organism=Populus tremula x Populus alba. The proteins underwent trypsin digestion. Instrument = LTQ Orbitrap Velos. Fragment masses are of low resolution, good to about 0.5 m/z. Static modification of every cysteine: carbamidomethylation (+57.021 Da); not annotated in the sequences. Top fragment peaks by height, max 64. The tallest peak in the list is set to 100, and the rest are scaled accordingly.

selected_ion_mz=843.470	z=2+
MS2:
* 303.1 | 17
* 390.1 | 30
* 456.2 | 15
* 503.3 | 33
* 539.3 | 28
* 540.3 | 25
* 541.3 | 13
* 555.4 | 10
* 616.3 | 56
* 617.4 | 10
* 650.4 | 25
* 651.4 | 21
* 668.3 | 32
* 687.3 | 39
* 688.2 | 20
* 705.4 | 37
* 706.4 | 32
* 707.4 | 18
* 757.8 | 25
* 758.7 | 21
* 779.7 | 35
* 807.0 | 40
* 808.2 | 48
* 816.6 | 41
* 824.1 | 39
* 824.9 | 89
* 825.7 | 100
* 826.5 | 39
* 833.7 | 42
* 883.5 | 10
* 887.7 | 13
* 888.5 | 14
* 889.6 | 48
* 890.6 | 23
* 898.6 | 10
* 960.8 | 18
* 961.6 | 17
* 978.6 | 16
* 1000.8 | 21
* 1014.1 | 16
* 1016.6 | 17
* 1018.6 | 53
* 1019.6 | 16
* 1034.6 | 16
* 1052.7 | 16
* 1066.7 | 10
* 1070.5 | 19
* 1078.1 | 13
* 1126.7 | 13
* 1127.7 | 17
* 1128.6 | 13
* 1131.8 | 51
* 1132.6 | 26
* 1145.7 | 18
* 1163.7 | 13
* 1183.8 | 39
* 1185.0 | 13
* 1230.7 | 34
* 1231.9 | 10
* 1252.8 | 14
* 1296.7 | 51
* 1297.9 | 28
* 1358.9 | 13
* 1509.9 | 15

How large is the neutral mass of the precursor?
(m/z − 1.00728) × 2 = 1684.925 Da.

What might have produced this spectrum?
1. VLEGGVLETTALLDQK: 99%

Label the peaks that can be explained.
[(390.1, "y3"), (456.2, "b5"), (503.3, "y4"), (555.4, "b6"), (616.3, "y5"), (617.4, "y5 iso1"), (650.4, "b7-H2O"), (668.3, "b7"), (687.3, "y6"), (688.2, "y6 iso1"), (889.6, "y8"), (890.6, "y8 iso1"), (898.6, "b9"), (1018.6, "y9"), (1019.6, "y9 iso1"), (1052.7, "b11-H2O"), (1070.5, "b11"), (1131.8, "y10"), (1132.6, "y10 iso1"), (1183.8, "b12"), (1230.7, "y11"), (1296.7, "b13")]